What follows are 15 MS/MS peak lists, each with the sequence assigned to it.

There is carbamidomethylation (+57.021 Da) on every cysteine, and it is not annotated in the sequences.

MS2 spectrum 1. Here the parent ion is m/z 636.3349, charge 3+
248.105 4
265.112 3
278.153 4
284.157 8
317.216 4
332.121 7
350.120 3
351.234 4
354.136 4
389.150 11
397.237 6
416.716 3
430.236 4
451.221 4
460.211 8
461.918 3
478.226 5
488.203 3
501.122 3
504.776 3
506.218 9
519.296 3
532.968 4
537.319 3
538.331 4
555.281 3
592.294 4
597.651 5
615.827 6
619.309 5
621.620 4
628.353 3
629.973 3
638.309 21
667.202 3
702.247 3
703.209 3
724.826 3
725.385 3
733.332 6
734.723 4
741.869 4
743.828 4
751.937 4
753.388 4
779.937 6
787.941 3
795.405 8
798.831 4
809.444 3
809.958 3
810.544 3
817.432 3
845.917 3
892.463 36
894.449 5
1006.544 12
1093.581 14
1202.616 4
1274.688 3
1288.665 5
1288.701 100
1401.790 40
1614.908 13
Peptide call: EYGGVLPVSLPEEHRPK (prob. 0.90)
Modified residues: none
Order not fixed by the main ion series: E1-Y2, G3-V5, P7-L10, H14-K17
Assignments:
y11	1288.701
y12	1401.790
y7	892.463
y15	1614.908
b4-18	389.150
b5	506.218
y6	795.405
b3-18	332.121
b6	619.309
a5	478.226
y4	537.319

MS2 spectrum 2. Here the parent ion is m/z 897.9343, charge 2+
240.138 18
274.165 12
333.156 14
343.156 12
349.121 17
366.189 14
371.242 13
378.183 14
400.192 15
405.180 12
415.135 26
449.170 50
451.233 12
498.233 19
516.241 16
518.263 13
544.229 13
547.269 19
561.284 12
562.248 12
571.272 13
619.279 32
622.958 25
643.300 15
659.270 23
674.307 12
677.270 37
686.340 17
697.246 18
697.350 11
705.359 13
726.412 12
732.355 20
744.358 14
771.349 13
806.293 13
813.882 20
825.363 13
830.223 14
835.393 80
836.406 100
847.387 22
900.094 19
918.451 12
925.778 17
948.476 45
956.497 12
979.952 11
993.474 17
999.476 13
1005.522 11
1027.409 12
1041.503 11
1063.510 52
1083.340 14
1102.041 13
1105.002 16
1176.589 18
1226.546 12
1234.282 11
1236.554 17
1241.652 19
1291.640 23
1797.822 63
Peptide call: VAFGEDIDLPETFDAR (prob. 0.90)
Modified residues: none
Order not fixed by the main ion series: V1-E5, P10-R16
Assignments:
y7	835.393
y9	1063.510
internal FGED	449.170
y8	948.476
b6	619.279
y11	1291.640
b8	847.387
b7	732.355
y10	1176.589
internal AFGE	405.180

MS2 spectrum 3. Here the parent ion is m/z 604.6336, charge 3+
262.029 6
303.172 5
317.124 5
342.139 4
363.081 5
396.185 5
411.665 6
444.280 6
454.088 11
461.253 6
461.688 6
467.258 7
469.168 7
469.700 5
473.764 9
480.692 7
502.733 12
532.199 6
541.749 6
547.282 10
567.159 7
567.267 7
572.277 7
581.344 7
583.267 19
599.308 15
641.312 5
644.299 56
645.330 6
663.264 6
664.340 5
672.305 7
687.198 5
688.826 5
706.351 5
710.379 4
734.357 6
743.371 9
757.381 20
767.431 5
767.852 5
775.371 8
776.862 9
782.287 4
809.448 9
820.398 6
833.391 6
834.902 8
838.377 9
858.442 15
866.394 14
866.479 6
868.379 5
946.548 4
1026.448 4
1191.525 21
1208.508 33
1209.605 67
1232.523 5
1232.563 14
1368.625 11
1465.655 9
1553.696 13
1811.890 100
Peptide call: RGEVYTCHVEHPSLK (prob. 0.90)
Modified residues: only the fixed ones
Order not fixed by the main ion series: R1-T6
Assignments:
precursor	1811.890
b7	866.394
b11	1368.625
y7	809.448
y8^2+	473.764
b13^2+	776.862
b12	1465.655
y5	581.344
y4	444.280
b14^2+	833.391
b6	706.351
b13-18^2+	767.852
y6	710.379

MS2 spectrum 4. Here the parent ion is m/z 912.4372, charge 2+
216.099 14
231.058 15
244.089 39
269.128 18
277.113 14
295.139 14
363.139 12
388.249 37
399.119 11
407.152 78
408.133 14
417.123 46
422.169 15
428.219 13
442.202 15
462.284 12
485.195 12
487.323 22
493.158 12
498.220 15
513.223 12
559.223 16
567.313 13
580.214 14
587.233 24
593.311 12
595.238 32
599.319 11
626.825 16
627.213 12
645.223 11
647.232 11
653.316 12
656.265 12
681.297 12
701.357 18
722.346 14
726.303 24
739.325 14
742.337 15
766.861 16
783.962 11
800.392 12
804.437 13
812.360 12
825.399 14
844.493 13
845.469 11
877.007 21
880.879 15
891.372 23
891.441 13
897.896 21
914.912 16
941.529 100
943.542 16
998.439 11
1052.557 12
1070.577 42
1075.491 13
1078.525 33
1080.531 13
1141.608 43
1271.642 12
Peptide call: NEYFEAEPEDLVAGIK (prob. 0.99)
Modified residues: none
Order not fixed by the main ion series: N1-E2, F4-E5, E9-L11, A13-K16
Assignments:
y9	941.529
b3	407.152
y11	1141.608
y10	1070.577
b2	244.089
y4	388.249
y5	487.323
y12-18^2+	626.825
a2	216.099
y8	844.493
y10-18	1052.557

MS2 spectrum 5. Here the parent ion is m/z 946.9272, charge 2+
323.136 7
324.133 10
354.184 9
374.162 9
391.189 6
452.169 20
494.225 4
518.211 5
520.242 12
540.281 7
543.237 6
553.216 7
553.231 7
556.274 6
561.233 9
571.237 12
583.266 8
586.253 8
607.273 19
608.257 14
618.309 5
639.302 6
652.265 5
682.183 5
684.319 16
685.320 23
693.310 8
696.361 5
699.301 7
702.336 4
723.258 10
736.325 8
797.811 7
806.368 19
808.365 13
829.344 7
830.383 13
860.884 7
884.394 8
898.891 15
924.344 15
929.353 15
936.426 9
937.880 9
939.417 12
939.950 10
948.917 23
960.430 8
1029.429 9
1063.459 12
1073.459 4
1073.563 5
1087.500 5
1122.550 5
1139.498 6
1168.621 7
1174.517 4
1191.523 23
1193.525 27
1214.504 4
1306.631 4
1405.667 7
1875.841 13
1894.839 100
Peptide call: EQTETIQEQAQSETDR (prob. 0.90)
Modified residues: none
Order not fixed by the main ion series: E1-E4, T5-I6, E8-Q9, A10-Q11, T14-R16
Assignments:
y10	1191.523
b6-17	685.320
y5	607.273
y7	806.368
b6-18	684.319
b7	830.383
b5-18	571.237
y9	1063.459
y4	520.242
y3-17	374.162
y12	1405.667
y3	391.189
b9	1087.500
y10-17	1174.517
b6	702.336

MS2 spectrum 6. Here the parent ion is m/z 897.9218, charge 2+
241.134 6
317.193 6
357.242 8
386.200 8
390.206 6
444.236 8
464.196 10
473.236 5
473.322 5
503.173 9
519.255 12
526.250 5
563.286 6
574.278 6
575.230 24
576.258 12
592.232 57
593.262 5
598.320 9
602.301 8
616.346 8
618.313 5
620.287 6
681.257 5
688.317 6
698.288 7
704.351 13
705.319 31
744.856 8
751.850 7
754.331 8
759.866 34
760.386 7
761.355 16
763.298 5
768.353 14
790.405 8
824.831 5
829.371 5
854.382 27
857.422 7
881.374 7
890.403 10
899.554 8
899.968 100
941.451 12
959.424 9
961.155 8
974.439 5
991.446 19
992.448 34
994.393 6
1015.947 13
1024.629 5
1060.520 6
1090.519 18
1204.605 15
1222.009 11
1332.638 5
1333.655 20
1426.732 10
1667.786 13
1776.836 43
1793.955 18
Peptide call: EFWEIVHSFTDEQK (prob. 0.99)
Modified residues: none
Order not fixed by the main ion series: E1-F2, S8-F9, T10-K14
Assignments:
b4	592.232
y12^2+	759.866
b5	705.319
y7	854.382
y8	991.446
y9	1090.519
b7	941.451
y10^2+	602.301
y3-18	386.200
y5	620.287
y11	1332.638

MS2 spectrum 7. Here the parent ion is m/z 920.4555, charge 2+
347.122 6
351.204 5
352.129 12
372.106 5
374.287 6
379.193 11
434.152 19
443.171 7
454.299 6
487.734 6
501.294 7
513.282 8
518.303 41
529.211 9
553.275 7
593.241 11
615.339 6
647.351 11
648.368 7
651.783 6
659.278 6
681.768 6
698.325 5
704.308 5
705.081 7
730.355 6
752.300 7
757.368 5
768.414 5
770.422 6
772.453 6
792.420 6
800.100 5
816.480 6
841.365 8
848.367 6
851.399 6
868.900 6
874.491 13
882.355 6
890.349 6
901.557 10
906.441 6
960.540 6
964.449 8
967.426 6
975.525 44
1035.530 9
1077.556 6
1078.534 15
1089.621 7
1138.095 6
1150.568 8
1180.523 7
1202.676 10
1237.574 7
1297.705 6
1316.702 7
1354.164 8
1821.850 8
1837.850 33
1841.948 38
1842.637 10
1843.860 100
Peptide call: SYLCNNLTNLEPFVR (prob. 0.99)
Modified residues: only the fixed ones
Order not fixed by the main ion series: S1-C4, N9-L10, P12-R15
Assignments:
y8	975.525
y4	518.303
y7	874.491
y5	647.351
y10	1202.676
b6	752.300
y11	1316.702
y12-17^2+	730.355
b7-17	848.367

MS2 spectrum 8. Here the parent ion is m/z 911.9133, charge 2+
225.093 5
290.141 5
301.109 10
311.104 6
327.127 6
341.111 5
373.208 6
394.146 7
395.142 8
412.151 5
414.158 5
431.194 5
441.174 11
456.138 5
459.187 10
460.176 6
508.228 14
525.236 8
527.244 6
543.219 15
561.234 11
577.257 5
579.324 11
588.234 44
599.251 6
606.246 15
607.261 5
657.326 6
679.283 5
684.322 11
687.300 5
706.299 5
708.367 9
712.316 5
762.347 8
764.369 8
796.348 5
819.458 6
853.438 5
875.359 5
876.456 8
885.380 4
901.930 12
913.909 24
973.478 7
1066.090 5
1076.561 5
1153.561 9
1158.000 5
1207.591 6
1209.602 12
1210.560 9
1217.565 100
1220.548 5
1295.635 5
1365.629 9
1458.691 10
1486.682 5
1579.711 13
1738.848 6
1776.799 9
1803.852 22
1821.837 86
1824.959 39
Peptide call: DQGGTFPM[+15.9949]CYNYLIK (prob. 0.90)
Modified residues: oxidation on M8
Order not fixed by the main ion series: D1-Q2, G4-T5, P7-M8, C9-K15
Assignments:
y9	1217.565
b6-18	588.234
b6	606.246
y13	1579.711
b5-18	441.174
b3	301.109
b5	459.187
y12-64	1458.691
y9-64	1153.561
y7	973.478
b4-17	341.111

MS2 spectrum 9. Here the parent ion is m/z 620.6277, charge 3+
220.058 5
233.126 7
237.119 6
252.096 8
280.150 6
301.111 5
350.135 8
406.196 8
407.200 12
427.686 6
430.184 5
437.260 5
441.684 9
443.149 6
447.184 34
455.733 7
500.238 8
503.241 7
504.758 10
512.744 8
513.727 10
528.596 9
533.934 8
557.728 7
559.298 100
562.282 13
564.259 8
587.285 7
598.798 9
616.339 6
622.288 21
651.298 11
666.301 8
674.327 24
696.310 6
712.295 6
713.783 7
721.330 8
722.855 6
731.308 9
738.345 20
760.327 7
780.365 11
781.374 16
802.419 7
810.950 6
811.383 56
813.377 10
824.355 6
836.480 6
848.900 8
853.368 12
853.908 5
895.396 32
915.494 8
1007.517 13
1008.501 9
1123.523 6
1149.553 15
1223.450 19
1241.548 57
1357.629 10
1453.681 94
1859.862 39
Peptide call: YDKPYADPVHDPTWR (prob. 0.99)
Modified residues: none
Order not fixed by the main ion series: D2-K3, P4-A6, P12-R15
Assignments:
y4	559.298
y12	1453.681
y6	811.383
precursor	1859.862
internal PYAD	447.184
y5	674.327
b6	738.345
y8	1007.517
b3	407.200
b7	853.368
b11^2+	651.298
internal YAD	350.135
y6^2+	406.196
b6-17	721.330
y14^2+	848.900
y7^2+	455.733
y4^2+	280.150

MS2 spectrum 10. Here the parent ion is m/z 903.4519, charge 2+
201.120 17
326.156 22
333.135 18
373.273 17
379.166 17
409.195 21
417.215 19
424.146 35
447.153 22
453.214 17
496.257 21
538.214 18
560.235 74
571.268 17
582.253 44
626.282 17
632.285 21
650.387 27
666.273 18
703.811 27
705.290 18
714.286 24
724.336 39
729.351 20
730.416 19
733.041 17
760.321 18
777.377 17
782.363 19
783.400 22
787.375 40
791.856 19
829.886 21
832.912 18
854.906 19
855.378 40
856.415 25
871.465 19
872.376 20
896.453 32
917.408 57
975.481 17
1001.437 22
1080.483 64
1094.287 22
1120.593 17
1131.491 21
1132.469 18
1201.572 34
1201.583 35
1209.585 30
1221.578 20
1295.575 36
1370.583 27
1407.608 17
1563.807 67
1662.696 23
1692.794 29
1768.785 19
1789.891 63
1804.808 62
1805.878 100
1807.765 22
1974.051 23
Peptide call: LVGLQNTYMGYLDYR (prob. 0.90)
Modified residues: none
Order not fixed by the main ion series: V2-Q5, N6-T7, M9-G10, Y11-L12, D13-R15
Assignments:
precursor	1805.878
y8	1080.483
y7	917.408
y9-18^2+	582.253
y10	1295.575
y14	1692.794
y11-17^2+	703.811
y5	729.351
b8-18	871.465
y3	453.214

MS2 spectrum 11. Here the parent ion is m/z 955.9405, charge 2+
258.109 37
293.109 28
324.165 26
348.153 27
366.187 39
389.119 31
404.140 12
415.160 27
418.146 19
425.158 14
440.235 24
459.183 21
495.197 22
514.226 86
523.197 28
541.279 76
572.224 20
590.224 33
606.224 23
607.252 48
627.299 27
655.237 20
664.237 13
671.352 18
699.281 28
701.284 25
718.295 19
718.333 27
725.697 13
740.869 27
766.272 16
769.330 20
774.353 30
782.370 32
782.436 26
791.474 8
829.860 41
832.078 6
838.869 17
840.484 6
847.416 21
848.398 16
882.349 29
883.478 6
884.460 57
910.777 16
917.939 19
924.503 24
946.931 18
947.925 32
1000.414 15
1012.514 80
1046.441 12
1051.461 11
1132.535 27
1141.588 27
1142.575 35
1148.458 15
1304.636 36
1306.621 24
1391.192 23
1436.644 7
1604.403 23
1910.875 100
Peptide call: AFEQMYEETLQTQHR (prob. 0.99)
Modified residues: none
Order not fixed by the main ion series: A1-E3, Y6-E7, L10-Q11, Q13-R15
Assignments:
precursor	1910.875
y8	1012.514
y4	541.279
b5	607.252
y10	1304.636
b5-17	590.224
y12^2+	782.370
b7-17	882.349
b3	348.153
y11^2+	718.333
y6	782.436
y3	440.235
b4-17	459.183
precursor-18^2+	946.931
y7	883.478

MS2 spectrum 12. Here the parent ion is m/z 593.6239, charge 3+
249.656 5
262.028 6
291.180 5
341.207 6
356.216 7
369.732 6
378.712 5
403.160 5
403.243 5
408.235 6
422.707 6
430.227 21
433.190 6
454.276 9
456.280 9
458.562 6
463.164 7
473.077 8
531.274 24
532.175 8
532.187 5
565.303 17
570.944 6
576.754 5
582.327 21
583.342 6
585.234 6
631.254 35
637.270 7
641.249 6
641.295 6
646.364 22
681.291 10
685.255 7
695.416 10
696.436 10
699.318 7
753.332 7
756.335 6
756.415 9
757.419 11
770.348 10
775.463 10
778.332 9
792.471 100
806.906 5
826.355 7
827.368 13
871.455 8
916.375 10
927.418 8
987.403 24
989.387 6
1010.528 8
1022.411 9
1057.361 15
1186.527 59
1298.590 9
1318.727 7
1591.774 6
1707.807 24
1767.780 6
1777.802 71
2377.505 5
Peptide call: APAQLCEGCPLQGLHK (prob. 0.99)
Modified residues: only the fixed ones
Order not fixed by the main ion series: P2-L5, G13-K16
Assignments:
y7	792.471
y15	1707.807
b9	987.403
internal PLQGLH	646.364
y5	582.327
y5-17	565.303
b8	827.368
y6	695.416
b7	770.348
y11	1298.590
y4	454.276
b7-17	753.332
b6	641.295
internal LCE	403.160

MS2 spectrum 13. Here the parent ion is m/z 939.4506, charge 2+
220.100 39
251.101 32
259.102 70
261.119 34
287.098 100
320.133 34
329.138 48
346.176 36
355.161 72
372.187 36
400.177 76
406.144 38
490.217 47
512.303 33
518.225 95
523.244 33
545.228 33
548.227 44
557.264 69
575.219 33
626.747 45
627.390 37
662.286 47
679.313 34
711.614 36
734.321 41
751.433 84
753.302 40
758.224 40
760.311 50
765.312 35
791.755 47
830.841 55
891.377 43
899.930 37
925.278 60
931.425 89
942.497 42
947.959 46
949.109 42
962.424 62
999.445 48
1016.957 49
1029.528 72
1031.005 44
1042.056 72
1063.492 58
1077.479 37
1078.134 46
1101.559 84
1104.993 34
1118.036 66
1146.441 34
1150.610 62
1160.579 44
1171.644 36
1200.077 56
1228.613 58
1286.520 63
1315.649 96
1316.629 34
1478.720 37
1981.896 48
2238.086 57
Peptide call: DGNIYSGAADYTVSFLGK (prob. 0.90)
Modified residues: none
Order not fixed by the main ion series: D1-N3, G7-A9, D10-Y11, T12-K18
Assignments:
b3	287.098
y13	1315.649
y7	751.433
b4	400.177
y9	1029.528
a3	259.102
y12	1228.613
b8-18	760.311
y14	1478.720
a4	372.187
b5-18	545.228

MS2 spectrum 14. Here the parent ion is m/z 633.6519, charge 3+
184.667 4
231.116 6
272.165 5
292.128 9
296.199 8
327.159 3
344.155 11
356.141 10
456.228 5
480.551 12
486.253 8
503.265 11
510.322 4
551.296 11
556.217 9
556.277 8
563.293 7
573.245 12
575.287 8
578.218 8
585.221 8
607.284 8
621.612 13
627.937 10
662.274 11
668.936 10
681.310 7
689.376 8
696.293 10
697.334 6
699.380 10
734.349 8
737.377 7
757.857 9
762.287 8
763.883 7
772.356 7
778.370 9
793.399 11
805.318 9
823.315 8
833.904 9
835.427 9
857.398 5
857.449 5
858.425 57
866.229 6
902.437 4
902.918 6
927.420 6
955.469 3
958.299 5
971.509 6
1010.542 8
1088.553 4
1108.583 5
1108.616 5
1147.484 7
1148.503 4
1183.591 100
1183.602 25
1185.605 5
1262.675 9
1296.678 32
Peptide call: GESVMVLPDLPEEEAKR (prob. 0.90)
Modified residues: none
Order not fixed by the main ion series: G1-V4, M5-V6, P8-D9, P11-R17
Assignments:
y10	1183.591
y7	858.425
y11	1296.678
internal PEE	356.141
internal PEEEA	556.217
y12-18^2+	689.376
y8^2+	486.253
y13^2+	763.883
y8	971.509

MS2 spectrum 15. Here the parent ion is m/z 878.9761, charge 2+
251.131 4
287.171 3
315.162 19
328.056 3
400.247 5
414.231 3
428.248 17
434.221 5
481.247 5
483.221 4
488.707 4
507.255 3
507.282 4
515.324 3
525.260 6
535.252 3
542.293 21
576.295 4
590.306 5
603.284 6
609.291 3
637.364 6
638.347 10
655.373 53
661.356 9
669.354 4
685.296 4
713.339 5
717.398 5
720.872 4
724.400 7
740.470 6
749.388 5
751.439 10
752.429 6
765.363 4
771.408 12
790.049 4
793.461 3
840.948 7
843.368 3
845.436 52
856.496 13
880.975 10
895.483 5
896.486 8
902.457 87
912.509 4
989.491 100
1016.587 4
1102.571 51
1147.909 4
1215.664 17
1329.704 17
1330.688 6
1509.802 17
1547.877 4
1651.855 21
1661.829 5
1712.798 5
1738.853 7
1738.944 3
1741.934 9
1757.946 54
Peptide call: SNIINLLSGPSAGVTDAK (prob. 0.99)
Modified residues: none
Order not fixed by the main ion series: S1-I3, P10-S11, G13-V14, T15-K18
Assignments:
y11	989.491
y10	902.457
b6	655.373
y9	845.436
y12	1102.571
b5	542.293
b3	315.162
y13	1215.664
y14	1329.704
b4	428.248
b6-17	638.347
b7-17	751.439
y7	661.356
b6-18	637.364
b5-17	525.260
y4	434.221
y6	590.306
b9-17	895.483
b9	912.509
a3	287.171

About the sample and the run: Taxon: Mus musculus. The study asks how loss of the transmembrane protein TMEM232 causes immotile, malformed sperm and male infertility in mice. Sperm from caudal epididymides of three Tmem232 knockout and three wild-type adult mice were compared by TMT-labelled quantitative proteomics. Proteolytic enzyme: trypsin. The data come from timsTOF Pro. Multiply charged fragments may be listed at their singly charged m/z, since the data were charge-deconvoluted.